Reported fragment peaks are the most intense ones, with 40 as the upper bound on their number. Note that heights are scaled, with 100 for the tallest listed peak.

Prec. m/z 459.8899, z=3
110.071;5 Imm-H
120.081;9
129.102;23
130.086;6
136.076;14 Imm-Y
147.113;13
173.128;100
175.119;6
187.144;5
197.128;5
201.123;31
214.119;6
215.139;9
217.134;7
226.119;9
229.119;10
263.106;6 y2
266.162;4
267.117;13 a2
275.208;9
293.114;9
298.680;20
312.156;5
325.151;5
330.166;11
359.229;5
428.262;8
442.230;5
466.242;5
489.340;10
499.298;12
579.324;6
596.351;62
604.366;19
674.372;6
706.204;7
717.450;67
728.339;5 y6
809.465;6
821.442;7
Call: MYELLAEHKPM[Oxidation]
Chance of being right: 0.40
Precursor neutral mass: 1376.648 Da

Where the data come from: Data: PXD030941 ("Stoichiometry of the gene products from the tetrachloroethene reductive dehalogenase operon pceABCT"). The sample under study is from Dehalobacter restrictus. The proteins underwent trypsin digestion. Fragmentation by HCD; spectra measured on Orbitrap Exploris 480.